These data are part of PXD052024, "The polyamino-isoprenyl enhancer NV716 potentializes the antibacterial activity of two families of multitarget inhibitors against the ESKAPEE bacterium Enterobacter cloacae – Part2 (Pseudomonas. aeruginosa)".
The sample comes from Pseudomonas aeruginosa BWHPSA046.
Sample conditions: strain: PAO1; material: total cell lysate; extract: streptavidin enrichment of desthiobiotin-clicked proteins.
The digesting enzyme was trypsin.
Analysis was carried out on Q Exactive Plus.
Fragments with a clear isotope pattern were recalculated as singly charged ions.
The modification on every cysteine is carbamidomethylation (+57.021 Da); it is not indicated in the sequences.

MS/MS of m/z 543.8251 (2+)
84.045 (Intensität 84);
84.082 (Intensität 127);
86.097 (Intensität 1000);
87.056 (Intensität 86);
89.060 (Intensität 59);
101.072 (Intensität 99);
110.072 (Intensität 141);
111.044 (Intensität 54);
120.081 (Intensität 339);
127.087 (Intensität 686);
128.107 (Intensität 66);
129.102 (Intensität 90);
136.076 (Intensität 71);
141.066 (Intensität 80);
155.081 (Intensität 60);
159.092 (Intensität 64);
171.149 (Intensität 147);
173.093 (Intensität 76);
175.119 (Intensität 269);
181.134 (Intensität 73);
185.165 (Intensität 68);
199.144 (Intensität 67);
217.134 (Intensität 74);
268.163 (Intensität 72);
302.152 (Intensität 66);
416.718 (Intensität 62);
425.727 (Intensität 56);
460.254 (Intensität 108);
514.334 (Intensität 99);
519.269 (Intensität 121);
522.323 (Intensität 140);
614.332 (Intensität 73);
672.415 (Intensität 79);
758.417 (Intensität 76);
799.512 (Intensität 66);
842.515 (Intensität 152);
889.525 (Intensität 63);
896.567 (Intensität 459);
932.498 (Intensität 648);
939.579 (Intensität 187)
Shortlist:
1. FPGLAK[Carbamyl]LAAR (60%)
Precursor neutral mass: 1085.636 Da
Explained peaks:
84.045 (Intensität 84) <unknown>;
84.082 (Intensität 127) <unknown>;
86.097 (Intensität 1000) <L/I immonium>;
87.056 (Intensität 86) <unknown>;
89.060 (Intensität 59) <unknown>;
101.072 (Intensität 99) <unknown>;
110.072 (Intensität 141) <unknown>;
111.044 (Intensität 54) <unknown>;
120.081 (Intensität 339) <F immonium>;
127.087 (Intensität 686) <unknown>;
128.107 (Intensität 66) <unknown>;
129.102 (Intensität 90) <unknown>;
136.076 (Intensität 71) <unknown>;
141.066 (Intensität 80) <unknown>;
155.081 (Intensität 60) <unknown>;
159.092 (Intensität 64) <unknown>;
171.149 (Intensität 147) <unknown>;
173.093 (Intensität 76) <unknown>;
175.119 (Intensität 269) <y1>;
181.134 (Intensität 73) <unknown>;
185.165 (Intensität 68) <unknown>;
199.144 (Intensität 67) <unknown>;
217.134 (Intensität 74) <a2>;
268.163 (Intensität 72) <unknown>;
302.152 (Intensität 66) <b3>;
416.718 (Intensität 62) <unknown>;
425.727 (Intensität 56) <unknown>;
460.254 (Intensität 108) <unknown>;
514.334 (Intensität 99) <unknown>;
519.269 (Intensität 121) <unknown>;
522.323 (Intensität 140) <unknown>;
614.332 (Intensität 73) <unknown>;
672.415 (Intensität 79) <y6>;
758.417 (Intensität 76) <unknown>;
799.512 (Intensität 66) <unknown>;
842.515 (Intensität 152) <y8>;
889.525 (Intensität 63) <unknown>;
896.567 (Intensität 459) <unknown>;
932.498 (Intensität 648) <unknown>;
939.579 (Intensität 187) <y9>